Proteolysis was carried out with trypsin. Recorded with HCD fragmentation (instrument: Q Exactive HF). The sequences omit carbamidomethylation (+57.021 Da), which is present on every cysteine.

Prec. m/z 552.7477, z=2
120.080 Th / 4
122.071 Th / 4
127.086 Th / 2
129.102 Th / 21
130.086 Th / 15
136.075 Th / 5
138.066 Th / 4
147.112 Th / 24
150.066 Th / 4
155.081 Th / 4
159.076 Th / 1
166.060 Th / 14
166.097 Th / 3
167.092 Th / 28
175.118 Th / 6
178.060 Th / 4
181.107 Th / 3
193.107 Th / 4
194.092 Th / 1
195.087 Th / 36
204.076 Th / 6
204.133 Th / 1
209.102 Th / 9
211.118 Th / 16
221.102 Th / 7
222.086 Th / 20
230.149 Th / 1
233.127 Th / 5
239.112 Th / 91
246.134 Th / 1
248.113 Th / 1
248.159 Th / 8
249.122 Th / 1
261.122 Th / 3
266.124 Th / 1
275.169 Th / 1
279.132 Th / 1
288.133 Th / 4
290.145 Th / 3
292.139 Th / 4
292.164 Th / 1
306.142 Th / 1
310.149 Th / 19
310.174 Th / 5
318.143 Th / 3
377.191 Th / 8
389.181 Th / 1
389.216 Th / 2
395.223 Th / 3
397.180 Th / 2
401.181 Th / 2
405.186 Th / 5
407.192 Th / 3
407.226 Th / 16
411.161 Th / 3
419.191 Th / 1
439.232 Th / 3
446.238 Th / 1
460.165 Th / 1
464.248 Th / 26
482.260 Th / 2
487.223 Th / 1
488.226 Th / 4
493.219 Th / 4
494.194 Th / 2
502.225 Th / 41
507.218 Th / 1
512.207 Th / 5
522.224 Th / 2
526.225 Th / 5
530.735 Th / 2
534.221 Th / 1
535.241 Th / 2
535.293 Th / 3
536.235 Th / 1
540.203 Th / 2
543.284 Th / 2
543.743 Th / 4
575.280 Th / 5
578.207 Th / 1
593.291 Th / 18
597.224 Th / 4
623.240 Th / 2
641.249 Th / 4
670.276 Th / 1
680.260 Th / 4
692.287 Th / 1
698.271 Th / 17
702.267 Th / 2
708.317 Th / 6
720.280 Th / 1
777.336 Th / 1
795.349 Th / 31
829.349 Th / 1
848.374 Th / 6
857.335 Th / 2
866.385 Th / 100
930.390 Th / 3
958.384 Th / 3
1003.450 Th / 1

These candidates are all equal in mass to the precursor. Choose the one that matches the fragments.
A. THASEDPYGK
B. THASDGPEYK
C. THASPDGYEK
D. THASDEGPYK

D, sequence THASDEGPYK. How many b and y ions does each candidate match? 15 for A, 13 for B, 12 for C and 17 for D.

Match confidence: 99%
Interpreted peaks:
| m/z | ion |
|---|---|
| 127.086 | int(GP-CO) |
| 129.102 | y1-H2O |
| 130.086 | y1-NH3 |
| 136.075 | immonium Y |
| 147.112 | y1 |
| 155.081 | int(GP) |
| 159.076 | int(AS) |
| 181.107 | int(HA-CO) |
| 209.102 | int(HA) |
| 211.118 | a2 |
| 221.102 | b2-H2O |
| 233.127 | int(PY-CO) |
| 239.112 | b2 |
| 261.122 | int(PY) |
| 292.139 | b3-H2O |
| 292.164 | y2-H2O |
| 310.149 | b3 |
| 310.174 | y2 |
| 318.143 | int(GPY) |
| 389.216 | y3-H2O |
| 397.180 | b4 |
| 407.226 | y3 |
| 411.161 | int(HASD) |
| 446.238 | y4-H2O |
| 464.248 | y4 |
| 493.219 | y9-H2O^2 |
| 494.194 | b5-H2O |
| 502.225 | y9^2 |
| 512.207 | b5 |
| 543.743 | precursor-H2O^2 |
| 575.280 | y5-H2O |
| 593.291 | y5 |
| 623.240 | b6-H2O |
| 641.249 | b6 |
| 670.276 | a7 |
| 680.260 | b7-H2O |
| 698.271 | b7 |
| 708.317 | y6 |
| 777.336 | y7-H2O |
| 795.349 | y7 |
| 848.374 | y8-H2O |
| 866.385 | y8 |
| 930.390 | a9 |
| 958.384 | b9 |
| 1003.450 | y9 |